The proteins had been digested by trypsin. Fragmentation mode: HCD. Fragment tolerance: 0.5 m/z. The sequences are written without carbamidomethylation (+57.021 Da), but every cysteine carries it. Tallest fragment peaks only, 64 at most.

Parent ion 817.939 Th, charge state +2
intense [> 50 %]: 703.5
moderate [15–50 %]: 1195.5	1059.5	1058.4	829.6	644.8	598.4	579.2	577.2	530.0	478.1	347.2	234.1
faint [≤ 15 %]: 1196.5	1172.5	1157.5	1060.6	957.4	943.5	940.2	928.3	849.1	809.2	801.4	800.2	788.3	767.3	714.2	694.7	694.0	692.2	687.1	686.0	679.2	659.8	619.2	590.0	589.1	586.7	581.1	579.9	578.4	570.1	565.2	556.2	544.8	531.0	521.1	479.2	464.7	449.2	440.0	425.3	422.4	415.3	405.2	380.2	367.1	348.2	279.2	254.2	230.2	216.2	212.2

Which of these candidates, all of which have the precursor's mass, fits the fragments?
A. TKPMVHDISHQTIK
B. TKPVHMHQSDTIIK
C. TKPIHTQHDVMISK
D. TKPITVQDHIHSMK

C, which is TKPIHTQHDVMISK.

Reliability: 99%
Annotation:
y2 +SK	234.1
y3 +I	347.2
y4 +M	478.1
y6 +DV	692.2
y7 +H	829.6
y7^2+	415.3
y8 +Q	957.4
y10 +HT	1195.5
y10^2+	598.4
y12^2+ +PI	703.5
y13^2+ +K	767.3
b2 +TK	230.2
b4 +PI	440.0
b8	943.5
b10 +DV	1157.5
b10^2+	579.2
b11^2+ +M	644.8
y2-H2O	216.2
b2-H2O	212.2
b7-H2O	788.3
y9^2+ or b9^2+	530.0
y5 or b5	577.2
y9 or b9	1058.4
precursor-H2O^2+	809.2
y10 13C	1196.5